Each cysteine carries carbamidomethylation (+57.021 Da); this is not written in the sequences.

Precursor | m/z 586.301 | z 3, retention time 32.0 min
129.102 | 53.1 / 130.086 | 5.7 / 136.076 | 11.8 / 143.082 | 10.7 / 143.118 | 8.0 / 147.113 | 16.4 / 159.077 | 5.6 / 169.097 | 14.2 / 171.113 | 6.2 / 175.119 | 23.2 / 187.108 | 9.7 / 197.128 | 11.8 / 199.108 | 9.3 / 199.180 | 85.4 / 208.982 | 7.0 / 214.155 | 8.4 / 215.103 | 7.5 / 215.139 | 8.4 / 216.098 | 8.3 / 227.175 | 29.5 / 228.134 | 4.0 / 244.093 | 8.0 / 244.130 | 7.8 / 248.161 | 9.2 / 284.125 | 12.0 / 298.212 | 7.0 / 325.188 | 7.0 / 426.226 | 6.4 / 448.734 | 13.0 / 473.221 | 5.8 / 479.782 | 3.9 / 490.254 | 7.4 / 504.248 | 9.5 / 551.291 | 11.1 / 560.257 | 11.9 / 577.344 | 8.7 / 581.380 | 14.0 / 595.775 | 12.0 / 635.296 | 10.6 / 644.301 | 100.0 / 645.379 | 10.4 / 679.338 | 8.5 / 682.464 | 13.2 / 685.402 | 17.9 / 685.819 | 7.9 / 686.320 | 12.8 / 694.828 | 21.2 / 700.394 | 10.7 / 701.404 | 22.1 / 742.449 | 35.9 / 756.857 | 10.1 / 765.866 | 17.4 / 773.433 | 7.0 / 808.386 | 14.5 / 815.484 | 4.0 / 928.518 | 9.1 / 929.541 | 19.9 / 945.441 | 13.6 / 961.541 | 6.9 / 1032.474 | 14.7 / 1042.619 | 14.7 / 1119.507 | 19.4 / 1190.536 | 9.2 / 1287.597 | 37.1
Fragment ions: 175.12 = y1 +R | 679.34 = y5 | 808.39 = y6 +E | 945.44 = y7 +H | 473.22 = y7^2+ | 1032.47 = y8 +S | 1119.51 = y9 +S | 560.26 = y9^2+ | 1190.54 = y10 +A | 595.78 = y10^2+ | 1287.60 = y11 +P | 644.30 = y11^2+ | 694.83 = y12^2+ +T | 765.87 = y14^2+ +AA | 227.18 = b2 +II | 298.21 = b3 +A | 635.30 = y11-H2O^2+ | 685.82 = y12-H2O^2+ | 756.86 = y14-H2O^2+ | 199.18 = a2 | 143.08 = int. AA | 159.08 = int. AS | 169.10 = int. PA | 171.11 = int. TP-CO | 199.11 = int. TP | 244.13 = int. AAT | 686.32 = y12-H2O^2+ iso1
Leading candidate: IIAATPASSHEEVFER
Match probability: 0.99
Mods: none
Matched intensity: 54%
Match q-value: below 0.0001
Neutral mass: 1755.881 Da

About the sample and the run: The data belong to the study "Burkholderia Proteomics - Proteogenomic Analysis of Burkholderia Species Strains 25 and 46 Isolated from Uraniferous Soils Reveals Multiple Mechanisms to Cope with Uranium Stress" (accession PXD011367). Species of origin: Burkholderia sp. H5.7(2011). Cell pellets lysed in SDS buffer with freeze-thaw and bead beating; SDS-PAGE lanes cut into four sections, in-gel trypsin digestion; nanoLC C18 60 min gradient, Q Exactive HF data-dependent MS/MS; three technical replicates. Sample conditions: strain: SRS-46; genome: SAMN08567954; material: cells; treatment: uranyl nitrate; dose: 1000 µM uranium; time: 1 day; medium: 4 M medium with 0.04% yeast extract. Digestion of the proteins employed trypsin.